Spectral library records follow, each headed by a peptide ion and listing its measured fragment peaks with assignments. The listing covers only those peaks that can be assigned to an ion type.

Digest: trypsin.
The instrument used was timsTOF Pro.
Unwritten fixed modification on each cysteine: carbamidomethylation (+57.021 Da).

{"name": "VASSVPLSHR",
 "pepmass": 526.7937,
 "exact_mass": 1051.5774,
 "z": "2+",
 "peak_list": [[240.133, 28, "b3-18"], [295.147, 24, "y2-17"], [371.192, 18, "internal-SSVP"], [382.179, 67, "y3-17"], [398.226, 12, "y7^2"], [399.208, 87, "y3"], [426.231, 23, "b5-18"], [512.289, 53, "y4"], [591.330, 48, "y5-18"], [592.316, 264, "y5-17"], [609.342, 999, "y5"], [708.412, 140, "y6"], [778.419, 13, "y7-17"], [795.445, 112, "y7"], [865.449, 41, "y8-17"], [882.471, 310, "y8"], [935.494, 41, "y9-18"], [953.511, 132, "y9"]]}
Estimated probability: 0.99

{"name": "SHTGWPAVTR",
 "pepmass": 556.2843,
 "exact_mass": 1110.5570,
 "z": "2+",
 "peak_list": [[225.095, 194, "b2"], [383.171, 99, "b4"], [446.275, 39, "y4"], [525.313, 43, "y5-18"], [526.297, 221, "y5-17"], [543.322, 527, "y5"], [547.278, 36, "parent-18^2"], [729.398, 135, "y6"], [768.411, 47, "y7-18"], [786.421, 777, "y7"], [869.458, 89, "y8-18"], [887.469, 999, "y8"]]}
Estimated probability: 0.99

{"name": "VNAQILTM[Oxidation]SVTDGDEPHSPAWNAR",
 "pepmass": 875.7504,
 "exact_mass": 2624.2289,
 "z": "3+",
 "peak_list": [[314.145, 52, "internal-NAQ"], [396.185, 51, "b4-17"], [413.212, 140, "b4"], [427.230, 71, "internal-NAQI"], [498.301, 49, "a5"], [509.268, 83, "b5-17"], [518.258, 66, "y9^2"], [526.295, 188, "b5"], [622.354, 64, "b6-17"], [639.379, 98, "b6"], [714.367, 414, "y6"], [722.415, 76, "b7-18"], [776.834, 126, "y14^2"], [801.398, 238, "y7"], [1035.508, 183, "y9"], [1146.538, 62, "y10-18"], [1164.553, 57, "y10"], [1336.596, 212, "y12"], [1451.624, 118, "y13"], [1651.734, 213, "y15"], [1738.770, 398, "y16"], [1922.859, 150, "y18-64"], [1968.840, 110, "y18-18"], [1986.852, 987, "y18"], [2035.940, 266, "y19-64"], [2081.935, 140, "y19-18"], [2099.933, 999, "y19"], [2149.020, 135, "y20-64"], [2195.006, 136, "y20-18"], [2213.019, 682, "y20"], [2323.058, 171, "y21-18"], [2394.109, 87, "y22-18"], [2412.109, 332, "y22"], [2526.154, 63, "y23"]]}
Estimated probability: 0.99